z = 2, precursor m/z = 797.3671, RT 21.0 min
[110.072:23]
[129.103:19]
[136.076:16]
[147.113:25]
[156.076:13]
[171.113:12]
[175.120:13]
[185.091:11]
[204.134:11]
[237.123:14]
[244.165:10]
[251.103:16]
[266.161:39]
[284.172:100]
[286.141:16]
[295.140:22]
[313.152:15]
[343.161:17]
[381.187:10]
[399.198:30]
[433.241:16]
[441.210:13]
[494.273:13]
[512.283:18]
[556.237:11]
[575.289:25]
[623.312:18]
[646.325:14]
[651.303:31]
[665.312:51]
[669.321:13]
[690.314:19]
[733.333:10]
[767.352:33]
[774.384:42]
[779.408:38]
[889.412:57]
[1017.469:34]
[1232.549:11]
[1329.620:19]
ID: YTPSQQN(deam)GAAGSQQR (confidence 99%)
Formula: C64H100N22O26
Error: +1.1 ppm
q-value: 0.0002
Source protein: Uncharacterized protein T27F2.1 (T27F2.1, Q22836)
Residues: 184-198
Organism: Caenorhabditis elegans
Order not fixed by the main ion series: Y1-T2, S4-Q5, G8-A9, G11-Q14
Peak assignments: 136.076 (Y immonium), 175.120 (y1), 237.123 (a2), 286.141 (internal TPS), 295.140 (internal PSQ-18), 313.152 (internal PSQ), 441.210 (internal PSQQ), 556.237 (internal PSQQN(deam)), 575.289 (y5), 646.325 (y6), 665.312 (y13^2), 774.384 (y8), 889.412 (y9), 1017.469 (y10), 1232.549 (y12), 1329.620 (y13)

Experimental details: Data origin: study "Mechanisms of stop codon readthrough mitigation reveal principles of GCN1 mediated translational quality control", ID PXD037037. Species listed for the study: Caenorhabditis elegans and Homo sapiens. The proteins were cleaved with trypsin. These are HCD spectra acquired on Q Exactive HF.